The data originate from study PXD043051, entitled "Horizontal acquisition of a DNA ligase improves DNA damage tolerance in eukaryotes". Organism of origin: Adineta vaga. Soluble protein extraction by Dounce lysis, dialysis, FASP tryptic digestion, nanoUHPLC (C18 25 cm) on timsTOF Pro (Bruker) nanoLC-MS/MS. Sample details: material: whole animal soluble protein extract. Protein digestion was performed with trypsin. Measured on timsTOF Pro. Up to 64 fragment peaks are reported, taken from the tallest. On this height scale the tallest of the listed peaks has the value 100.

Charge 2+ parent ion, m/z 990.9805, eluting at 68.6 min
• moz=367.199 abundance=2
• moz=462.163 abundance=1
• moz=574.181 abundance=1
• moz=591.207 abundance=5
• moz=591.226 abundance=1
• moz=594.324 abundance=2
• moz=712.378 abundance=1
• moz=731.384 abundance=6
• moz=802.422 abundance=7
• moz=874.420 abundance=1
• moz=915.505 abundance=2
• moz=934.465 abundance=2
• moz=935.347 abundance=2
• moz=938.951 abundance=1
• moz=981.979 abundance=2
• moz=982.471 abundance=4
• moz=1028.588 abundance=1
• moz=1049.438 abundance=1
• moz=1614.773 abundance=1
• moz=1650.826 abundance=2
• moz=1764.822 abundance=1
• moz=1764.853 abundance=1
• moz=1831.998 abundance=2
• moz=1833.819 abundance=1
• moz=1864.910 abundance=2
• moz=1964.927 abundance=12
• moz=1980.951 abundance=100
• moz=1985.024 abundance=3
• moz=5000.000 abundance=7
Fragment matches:
367.199 y3
462.163 b4
574.181 b5-17
591.207 b5
594.324 y5
731.384 y6
802.422 y7
874.420 y15-17^2
915.505 y8
935.347 b8-18
981.979 precursor-18^2
982.471 precursor-17^2
1028.588 y9
1049.438 b9-17
1614.773 b14
1650.826 y14
1764.853 y15
1980.951 precursor
Top candidate: DTNMETNFLLAHNLYGK
Chance of being right: 0.99
Mods: none | Calculated monoisotopic mass: 1979.9411 Da | Error: +2.7 ppm | Matched intensity: 81% | Backbone bonds with an ion: 10 of 16 | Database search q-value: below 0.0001 | Stretches of unproven order: D1-T2, T6-F8, N13-L14, Y15-K17